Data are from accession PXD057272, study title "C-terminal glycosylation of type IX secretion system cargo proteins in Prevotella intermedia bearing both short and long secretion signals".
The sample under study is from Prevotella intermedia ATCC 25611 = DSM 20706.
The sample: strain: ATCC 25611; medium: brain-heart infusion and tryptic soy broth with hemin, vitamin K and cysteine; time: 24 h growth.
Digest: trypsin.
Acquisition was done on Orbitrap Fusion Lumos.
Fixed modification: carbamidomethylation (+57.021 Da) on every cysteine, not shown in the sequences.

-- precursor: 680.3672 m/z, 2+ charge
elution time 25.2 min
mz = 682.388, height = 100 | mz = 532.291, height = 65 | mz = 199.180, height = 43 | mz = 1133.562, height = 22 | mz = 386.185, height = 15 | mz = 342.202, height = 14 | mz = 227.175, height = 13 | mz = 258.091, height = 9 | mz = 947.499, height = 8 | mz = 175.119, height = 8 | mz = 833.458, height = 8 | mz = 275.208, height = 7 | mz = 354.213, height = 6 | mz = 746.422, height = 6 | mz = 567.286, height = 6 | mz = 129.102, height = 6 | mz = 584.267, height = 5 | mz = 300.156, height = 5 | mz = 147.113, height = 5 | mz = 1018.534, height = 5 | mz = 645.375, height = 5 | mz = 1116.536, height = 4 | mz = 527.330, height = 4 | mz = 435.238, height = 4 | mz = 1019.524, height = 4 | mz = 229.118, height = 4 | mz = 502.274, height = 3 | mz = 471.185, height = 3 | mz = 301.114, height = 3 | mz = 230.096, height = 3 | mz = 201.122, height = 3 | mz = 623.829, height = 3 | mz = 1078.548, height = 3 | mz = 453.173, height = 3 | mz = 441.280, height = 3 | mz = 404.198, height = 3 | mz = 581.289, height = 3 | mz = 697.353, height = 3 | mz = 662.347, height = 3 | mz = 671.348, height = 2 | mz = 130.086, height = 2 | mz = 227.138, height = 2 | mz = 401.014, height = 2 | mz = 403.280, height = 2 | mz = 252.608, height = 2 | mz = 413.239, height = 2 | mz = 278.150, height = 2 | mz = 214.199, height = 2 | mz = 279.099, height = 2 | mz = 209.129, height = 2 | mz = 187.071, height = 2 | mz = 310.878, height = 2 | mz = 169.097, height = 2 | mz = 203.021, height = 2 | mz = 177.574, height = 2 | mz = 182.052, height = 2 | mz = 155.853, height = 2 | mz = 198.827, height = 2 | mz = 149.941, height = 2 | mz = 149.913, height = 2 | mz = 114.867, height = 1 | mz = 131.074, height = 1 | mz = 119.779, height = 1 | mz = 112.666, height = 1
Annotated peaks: y1 at 147.113, y2 at 275.208, y3 at 435.238, y4 at 532.291, y5 at 645.375, y6 at 746.422, y7 at 833.458, y8 at 947.499, y9 at 1018.534, y10 at 1133.562, y10^2 at 567.286, y11^2 at 623.829, b2 at 227.175, b3 at 342.202, b4 at 413.239, y1-H2O at 129.102, y1-NH3 at 130.086, y10-NH3 at 1116.536, b7-H2O at 697.353, a2 at 199.180, internal DA at 187.071, internal ID-CO at 201.122, internal ID at 229.118, internal PC-CO at 230.096, internal PC at 258.091, internal IDA at 300.156, internal DAN at 301.114, internal PCK at 386.185
Putative peptide: LIDANSTIPCKK
Chance of being right: 99%
Elemental formula: C58H102N16O19S; Theoretical neutral mass: 1358.7228 Da; Error: -2.2 ppm; Share of listed intensity explained: 59%; Bonds covered: 11 of 11; Protein: Chaperone protein DnaK (dnaK, A0A2G8I9B2); Residues: 406-417; Precursor neutral mass: 1358.720 Da